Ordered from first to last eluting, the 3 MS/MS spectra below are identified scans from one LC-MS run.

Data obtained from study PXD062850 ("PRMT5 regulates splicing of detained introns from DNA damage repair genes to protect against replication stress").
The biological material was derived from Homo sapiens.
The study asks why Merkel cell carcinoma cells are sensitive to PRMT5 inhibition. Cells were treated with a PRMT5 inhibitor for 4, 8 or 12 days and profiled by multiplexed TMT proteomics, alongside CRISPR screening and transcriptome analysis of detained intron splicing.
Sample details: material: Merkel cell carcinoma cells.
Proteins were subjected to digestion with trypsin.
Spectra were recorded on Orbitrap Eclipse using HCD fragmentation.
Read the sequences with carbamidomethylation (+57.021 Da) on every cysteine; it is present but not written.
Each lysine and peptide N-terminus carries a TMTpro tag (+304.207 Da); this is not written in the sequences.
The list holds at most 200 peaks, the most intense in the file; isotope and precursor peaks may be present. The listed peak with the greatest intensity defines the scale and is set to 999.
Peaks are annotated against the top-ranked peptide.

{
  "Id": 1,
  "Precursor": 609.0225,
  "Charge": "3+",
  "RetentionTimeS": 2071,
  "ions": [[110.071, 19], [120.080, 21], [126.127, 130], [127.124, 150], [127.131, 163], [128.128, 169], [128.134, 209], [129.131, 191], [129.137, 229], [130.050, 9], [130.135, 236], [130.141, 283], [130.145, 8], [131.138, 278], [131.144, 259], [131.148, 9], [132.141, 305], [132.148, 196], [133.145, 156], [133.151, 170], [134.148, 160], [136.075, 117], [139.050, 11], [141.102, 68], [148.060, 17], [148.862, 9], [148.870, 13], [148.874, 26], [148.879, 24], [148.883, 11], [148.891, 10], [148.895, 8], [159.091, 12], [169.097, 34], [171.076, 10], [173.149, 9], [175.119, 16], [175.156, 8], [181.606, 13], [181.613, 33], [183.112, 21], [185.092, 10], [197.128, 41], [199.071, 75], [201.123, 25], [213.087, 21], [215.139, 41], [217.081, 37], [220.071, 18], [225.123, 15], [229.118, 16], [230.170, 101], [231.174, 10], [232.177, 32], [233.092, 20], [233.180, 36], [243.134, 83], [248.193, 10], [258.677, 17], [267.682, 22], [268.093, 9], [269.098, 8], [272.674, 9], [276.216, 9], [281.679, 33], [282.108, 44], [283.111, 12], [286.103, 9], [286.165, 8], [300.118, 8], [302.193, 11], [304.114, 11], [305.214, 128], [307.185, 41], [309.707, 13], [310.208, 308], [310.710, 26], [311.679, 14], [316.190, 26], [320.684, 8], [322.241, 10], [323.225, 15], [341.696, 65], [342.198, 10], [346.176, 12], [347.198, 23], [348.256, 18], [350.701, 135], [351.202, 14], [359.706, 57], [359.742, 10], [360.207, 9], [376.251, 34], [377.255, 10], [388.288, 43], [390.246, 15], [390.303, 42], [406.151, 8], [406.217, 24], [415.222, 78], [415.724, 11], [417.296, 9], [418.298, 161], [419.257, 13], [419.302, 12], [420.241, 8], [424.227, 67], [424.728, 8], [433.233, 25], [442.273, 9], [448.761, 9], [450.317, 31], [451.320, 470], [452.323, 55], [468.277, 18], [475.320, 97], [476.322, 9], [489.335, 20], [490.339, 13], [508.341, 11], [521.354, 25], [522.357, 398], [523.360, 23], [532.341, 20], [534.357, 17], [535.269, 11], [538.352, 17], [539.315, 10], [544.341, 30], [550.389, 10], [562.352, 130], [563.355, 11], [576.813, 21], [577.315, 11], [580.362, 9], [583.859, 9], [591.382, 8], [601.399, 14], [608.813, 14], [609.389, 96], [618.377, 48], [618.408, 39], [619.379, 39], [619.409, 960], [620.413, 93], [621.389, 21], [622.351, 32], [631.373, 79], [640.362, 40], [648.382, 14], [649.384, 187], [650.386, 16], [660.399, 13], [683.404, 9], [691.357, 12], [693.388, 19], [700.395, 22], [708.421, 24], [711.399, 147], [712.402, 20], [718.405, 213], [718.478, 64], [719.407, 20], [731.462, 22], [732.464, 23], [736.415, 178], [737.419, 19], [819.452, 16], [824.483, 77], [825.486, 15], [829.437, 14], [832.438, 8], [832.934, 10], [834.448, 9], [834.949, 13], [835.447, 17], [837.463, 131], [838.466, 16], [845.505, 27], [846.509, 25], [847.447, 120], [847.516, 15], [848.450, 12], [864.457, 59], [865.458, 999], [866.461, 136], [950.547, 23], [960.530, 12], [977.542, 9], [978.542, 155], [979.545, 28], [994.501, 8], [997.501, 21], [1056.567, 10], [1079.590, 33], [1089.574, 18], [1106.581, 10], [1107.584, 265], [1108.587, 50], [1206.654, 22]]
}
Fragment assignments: [(451.320, "y1 +K"), (522.357, "y2 +A"), (619.409, "y3 +P"), (310.208, "y3^2+"), (718.478, "y4 +V"), (359.742, "y4^2+"), (418.298, "b1 +L"), (475.320, "b2 +G"), (562.352, "b3 +S"), (649.384, "b4 +S"), (736.415, "b5 +S"), (865.458, "b6 +E"), (978.542, "b7 +I"), (1107.584, "b8 +E"), (1206.654, "b9 +V"), (601.399, "y3-18"), (544.341, "b3-18"), (631.373, "b4-18"), (718.405, "b5-18"), (847.447, "b6-18"), (960.530, "b7-18"), (1089.574, "b8-18"), (390.303, "a1"), (534.357, "a3"), (621.389, "a4"), (708.421, "a5"), (837.463, "a6"), (950.547, "a7"), (1079.590, "a8"), (141.102, "internal-PA-28"), (169.097, "internal-PA"), (197.128, "internal-VP"), (199.071, "internal-SE-18"), (201.123, "internal-EV-28"), (215.139, "internal-EI-28"), (217.081, "internal-SE"), (225.123, "internal-EI-18"), (229.118, "internal-EV"), (243.134, "internal-EI"), (286.103, "internal-SSE-18"), (304.114, "internal-SSE"), (305.214, "cleaved tag"), (126.127, "reporter"), (127.124, "reporter"), (127.131, "reporter"), (128.128, "reporter"), (128.134, "reporter"), (129.131, "reporter"), (129.137, "reporter"), (130.135, "reporter"), (130.141, "reporter"), (130.145, "reporter"), (131.138, "reporter"), (131.144, "reporter"), (131.148, "reporter"), (132.141, "reporter"), (132.148, "reporter"), (133.145, "reporter"), (133.151, "reporter"), (134.148, "reporter"), (310.710, "y3^2+ iso1"), (419.302, "b1 iso1"), (452.323, "y1 iso1"), (476.322, "b2 iso1"), (523.360, "y2 iso1"), (563.355, "b3 iso1"), (620.413, "y3 iso1"), (650.386, "b4 iso1"), (719.407, "b5-18 iso1"), (737.419, "b5 iso1"), (838.466, "a6 iso1"), (848.450, "b6-18 iso1"), (866.461, "b6 iso1"), (979.545, "b7 iso1"), (1108.587, "b8 iso1")]
Hits:
1. LGSSSEIEVPAK, secure
Measured neutral mass: 1824.046 Da

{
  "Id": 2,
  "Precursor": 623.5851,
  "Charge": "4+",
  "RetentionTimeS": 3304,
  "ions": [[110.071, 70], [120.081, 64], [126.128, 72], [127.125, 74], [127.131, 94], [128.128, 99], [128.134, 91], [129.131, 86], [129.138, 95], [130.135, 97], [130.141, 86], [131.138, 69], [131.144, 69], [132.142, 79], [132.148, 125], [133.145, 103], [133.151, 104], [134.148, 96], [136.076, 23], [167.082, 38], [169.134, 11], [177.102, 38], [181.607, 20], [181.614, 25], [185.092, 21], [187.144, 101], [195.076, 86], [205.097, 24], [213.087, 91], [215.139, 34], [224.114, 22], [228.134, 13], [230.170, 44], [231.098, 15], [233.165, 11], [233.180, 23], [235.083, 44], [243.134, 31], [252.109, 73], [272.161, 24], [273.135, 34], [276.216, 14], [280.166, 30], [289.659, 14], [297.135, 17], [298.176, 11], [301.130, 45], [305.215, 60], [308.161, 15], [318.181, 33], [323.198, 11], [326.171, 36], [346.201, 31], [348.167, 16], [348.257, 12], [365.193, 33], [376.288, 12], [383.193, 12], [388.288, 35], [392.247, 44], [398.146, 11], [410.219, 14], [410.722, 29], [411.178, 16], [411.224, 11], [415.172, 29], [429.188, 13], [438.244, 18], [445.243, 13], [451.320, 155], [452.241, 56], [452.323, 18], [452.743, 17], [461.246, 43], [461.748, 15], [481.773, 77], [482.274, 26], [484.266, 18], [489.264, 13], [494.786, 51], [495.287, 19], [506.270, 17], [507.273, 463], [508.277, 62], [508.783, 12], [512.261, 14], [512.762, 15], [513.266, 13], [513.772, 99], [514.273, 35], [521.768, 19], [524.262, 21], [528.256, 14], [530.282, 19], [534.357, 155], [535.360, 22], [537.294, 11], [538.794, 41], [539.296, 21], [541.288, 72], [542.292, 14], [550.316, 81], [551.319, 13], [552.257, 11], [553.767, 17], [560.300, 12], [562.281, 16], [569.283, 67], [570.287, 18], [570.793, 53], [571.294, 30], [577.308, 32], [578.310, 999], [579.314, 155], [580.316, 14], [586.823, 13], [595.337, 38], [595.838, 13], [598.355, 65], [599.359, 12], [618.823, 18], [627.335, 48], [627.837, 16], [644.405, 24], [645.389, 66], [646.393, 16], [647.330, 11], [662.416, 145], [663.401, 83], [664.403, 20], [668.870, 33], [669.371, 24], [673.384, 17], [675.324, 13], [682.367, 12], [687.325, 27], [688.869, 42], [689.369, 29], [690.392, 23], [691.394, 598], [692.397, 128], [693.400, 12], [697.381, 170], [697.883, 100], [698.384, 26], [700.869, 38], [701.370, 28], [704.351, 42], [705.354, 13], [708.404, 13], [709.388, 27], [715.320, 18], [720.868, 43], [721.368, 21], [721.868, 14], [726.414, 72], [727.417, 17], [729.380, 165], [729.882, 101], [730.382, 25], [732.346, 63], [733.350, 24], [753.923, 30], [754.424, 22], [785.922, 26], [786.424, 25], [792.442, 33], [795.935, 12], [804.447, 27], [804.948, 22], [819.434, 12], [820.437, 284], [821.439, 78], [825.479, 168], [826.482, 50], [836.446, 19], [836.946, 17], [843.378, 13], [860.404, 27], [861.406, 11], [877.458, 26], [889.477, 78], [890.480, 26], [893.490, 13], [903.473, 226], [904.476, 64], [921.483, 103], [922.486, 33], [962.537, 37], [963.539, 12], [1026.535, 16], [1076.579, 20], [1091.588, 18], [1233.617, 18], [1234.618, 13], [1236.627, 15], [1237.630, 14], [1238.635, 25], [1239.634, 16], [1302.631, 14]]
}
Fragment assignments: [(451.320, "y1 +K"), (598.355, "y2 +M[Oxidation]"), (726.414, "y3 +Q"), (889.477, "y4 +Y"), (445.243, "y4^2+"), (1026.535, "y5 +H"), (513.772, "y5^2+"), (570.793, "y6^2+ +N"), (627.335, "y7^2+ +L"), (700.869, "y8^2+ +F"), (729.380, "y9^2+ +G"), (785.922, "y10^2+ +L"), (836.446, "y11^2+ +T"), (392.247, "b1 +S"), (507.273, "b2 +D"), (578.310, "b3 +A"), (691.394, "b4 +L"), (820.437, "b5 +E"), (921.483, "b6 +T"), (1091.588, "b8 +LG"), (534.357, "y2-64"), (662.416, "y3-64"), (708.404, "y3-18"), (709.388, "y3-17"), (825.479, "y4-64"), (962.537, "y5-64"), (481.773, "y5-64^2+"), (1076.579, "y6-64"), (538.794, "y6-64^2+"), (562.281, "y6-17^2+"), (1236.627, "y7-17"), (595.337, "y7-64^2+"), (618.823, "y7-17^2+"), (668.870, "y8-64^2+"), (697.381, "y9-64^2+"), (720.868, "y9-17^2+"), (753.923, "y10-64^2+"), (804.447, "y11-64^2+"), (489.264, "b2-18"), (560.300, "b3-18"), (673.384, "b4-18"), (903.473, "b6-18"), (550.316, "a3"), (663.401, "a4"), (792.442, "a5"), (893.490, "a6"), (177.102, "internal-GF-28"), (187.144, "internal-TL-28"), (205.097, "internal-GF"), (213.087, "internal-ET-18"), (215.139, "internal-TL"), (224.114, "internal-NH-28"), (228.134, "internal-LN"), (231.098, "internal-ET"), (243.134, "internal-LE"), (252.109, "internal-NH"), (272.161, "internal-TLG"), (273.135, "internal-HY-28"), (301.130, "internal-HY"), (318.181, "internal-LGF"), (365.193, "internal-LNH"), (415.172, "internal-NHY"), (429.188, "internal-HYQ"), (512.261, "internal-FLNH"), (528.256, "internal-LNHY"), (110.071, "imm H"), (120.081, "imm F"), (136.076, "imm Y"), (305.215, "cleaved tag"), (126.128, "reporter"), (127.125, "reporter"), (127.131, "reporter"), (128.128, "reporter"), (128.134, "reporter"), (129.131, "reporter"), (129.138, "reporter"), (130.135, "reporter"), (130.141, "reporter"), (131.138, "reporter"), (131.144, "reporter"), (132.142, "reporter"), (132.148, "reporter"), (133.145, "reporter"), (133.151, "reporter"), (134.148, "reporter"), (452.323, "y1 iso1"), (482.274, "y5-64^2+ iso1"), (508.277, "b2 iso1"), (514.273, "y5^2+ iso1"), (535.360, "y2-64 iso1"), (539.296, "y6-64^2+ iso1"), (551.319, "a3 iso1"), (571.294, "y6^2+ iso1"), (579.314, "b3 iso1"), (580.316, "b3 iso2"), (595.838, "y7-64^2+ iso1"), (599.359, "y2 iso1"), (627.837, "y7^2+ iso1"), (664.403, "a4 iso1"), (669.371, "y8-64^2+ iso1"), (692.397, "b4 iso1"), (693.400, "b4 iso2"), (697.883, "y9-64^2+ iso1"), (698.384, "y9-64^2+ iso2"), (701.370, "y8^2+ iso1"), (721.368, "y9-17^2+ iso1"), (721.868, "y9-17^2+ iso2"), (727.417, "y3 iso1"), (729.882, "y9^2+ iso1"), (730.382, "y9^2+ iso2"), (754.424, "y10-64^2+ iso1"), (786.424, "y10^2+ iso1"), (804.948, "y11-64^2+ iso1"), (821.439, "b5 iso1"), (826.482, "y4-64 iso1"), (836.946, "y11^2+ iso1"), (890.480, "y4 iso1"), (904.476, "b6-18 iso1"), (922.486, "b6 iso1"), (963.539, "y5-64 iso1"), (1237.630, "y7-17 iso1")]
Hits:
1. SDALETLGFLNHYQM[Oxidation]K, secure
Measured neutral mass: 2490.311 Da

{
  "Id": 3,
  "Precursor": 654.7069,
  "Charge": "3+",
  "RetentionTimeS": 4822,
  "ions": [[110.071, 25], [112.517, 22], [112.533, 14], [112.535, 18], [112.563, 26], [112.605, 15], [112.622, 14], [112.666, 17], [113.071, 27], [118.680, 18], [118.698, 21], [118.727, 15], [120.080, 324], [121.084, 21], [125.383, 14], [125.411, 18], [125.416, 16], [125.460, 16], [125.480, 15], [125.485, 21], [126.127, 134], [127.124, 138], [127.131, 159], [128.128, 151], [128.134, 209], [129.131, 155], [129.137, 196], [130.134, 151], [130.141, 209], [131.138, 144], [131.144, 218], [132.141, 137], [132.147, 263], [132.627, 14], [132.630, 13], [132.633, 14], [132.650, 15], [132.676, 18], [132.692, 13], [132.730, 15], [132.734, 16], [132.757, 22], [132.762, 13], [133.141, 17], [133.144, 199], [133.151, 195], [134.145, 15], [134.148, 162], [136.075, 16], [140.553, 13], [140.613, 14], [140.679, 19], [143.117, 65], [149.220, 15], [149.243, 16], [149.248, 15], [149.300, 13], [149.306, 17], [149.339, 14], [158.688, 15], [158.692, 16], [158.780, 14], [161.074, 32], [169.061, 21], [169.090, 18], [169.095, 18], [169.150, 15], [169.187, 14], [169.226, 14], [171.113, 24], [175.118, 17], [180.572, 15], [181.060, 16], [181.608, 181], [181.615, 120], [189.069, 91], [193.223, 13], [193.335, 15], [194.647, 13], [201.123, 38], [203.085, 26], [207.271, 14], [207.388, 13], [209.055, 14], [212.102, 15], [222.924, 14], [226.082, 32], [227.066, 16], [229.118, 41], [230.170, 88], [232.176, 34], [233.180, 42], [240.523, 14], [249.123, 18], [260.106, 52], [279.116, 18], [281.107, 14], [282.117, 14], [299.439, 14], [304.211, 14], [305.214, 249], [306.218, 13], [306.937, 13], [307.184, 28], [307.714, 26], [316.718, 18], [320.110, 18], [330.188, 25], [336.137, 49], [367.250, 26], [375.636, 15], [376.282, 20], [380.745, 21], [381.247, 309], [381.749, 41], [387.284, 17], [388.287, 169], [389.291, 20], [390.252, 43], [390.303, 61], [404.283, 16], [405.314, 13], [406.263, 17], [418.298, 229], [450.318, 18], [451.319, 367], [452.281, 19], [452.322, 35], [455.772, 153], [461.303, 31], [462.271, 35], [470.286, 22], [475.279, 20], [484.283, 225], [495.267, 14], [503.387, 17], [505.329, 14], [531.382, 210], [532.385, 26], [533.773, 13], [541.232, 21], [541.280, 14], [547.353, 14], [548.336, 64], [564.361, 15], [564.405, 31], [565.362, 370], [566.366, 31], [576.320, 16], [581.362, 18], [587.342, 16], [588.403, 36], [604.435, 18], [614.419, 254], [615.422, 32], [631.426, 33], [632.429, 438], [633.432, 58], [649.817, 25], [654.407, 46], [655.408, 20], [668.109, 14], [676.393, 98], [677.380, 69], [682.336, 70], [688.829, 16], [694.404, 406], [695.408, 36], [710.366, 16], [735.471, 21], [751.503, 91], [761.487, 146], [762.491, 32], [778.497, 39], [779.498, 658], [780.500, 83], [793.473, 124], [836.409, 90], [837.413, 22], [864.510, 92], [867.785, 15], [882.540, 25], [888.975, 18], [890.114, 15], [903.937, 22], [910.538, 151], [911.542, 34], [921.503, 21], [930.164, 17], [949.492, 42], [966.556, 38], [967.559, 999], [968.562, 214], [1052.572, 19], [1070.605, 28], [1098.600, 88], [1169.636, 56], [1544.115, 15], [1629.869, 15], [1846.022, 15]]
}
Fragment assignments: [(451.319, "y1 +K"), (565.362, "y2 +N"), (694.404, "y3 +E"), (793.473, "y4 +V"), (864.510, "y5 +A"), (1052.572, "y7 +GM"), (418.298, "b1 +L"), (531.382, "b2 +L"), (632.429, "b3 +T"), (779.498, "b4 +F"), (910.538, "b5 +M"), (967.559, "b6 +G"), (1098.600, "b7 +M"), (1169.636, "b8 +A"), (547.353, "y2-18"), (548.336, "y2-17"), (676.393, "y3-18"), (677.380, "y3-17"), (614.419, "b3-18"), (761.487, "b4-18"), (390.303, "a1"), (503.387, "a2"), (604.435, "a3"), (751.503, "a4"), (882.540, "a5"), (1070.605, "a7"), (143.117, "internal-AV-28"), (161.074, "internal-MG-28"), (171.113, "internal-AV"), (189.069, "internal-MG"), (201.123, "internal-VE-28"), (203.085, "internal-MA"), (229.118, "internal-VE"), (249.123, "internal-TF"), (260.106, "internal-GMA"), (279.116, "internal-FM"), (320.110, "internal-MGM"), (336.137, "internal-FMG"), (120.080, "imm F"), (305.214, "cleaved tag"), (126.127, "reporter"), (127.124, "reporter"), (127.131, "reporter"), (128.128, "reporter"), (128.134, "reporter"), (129.131, "reporter"), (129.137, "reporter"), (130.134, "reporter"), (130.141, "reporter"), (131.138, "reporter"), (131.144, "reporter"), (132.141, "reporter"), (132.147, "reporter"), (133.141, "reporter"), (133.144, "reporter"), (133.151, "reporter"), (134.145, "reporter"), (134.148, "reporter"), (121.084, "imm F iso1"), (306.218, "cleaved tag iso1"), (452.322, "y1 iso1"), (532.385, "b2 iso1"), (566.366, "y2 iso1"), (615.422, "b3-18 iso1"), (633.432, "b3 iso1"), (695.408, "y3 iso1"), (762.491, "b4-18 iso1"), (780.500, "b4 iso1"), (911.542, "b5 iso1"), (968.562, "b6 iso1")]
Hits:
1. LLTFMGMAVENK, secure
Measured neutral mass: 1961.099 Da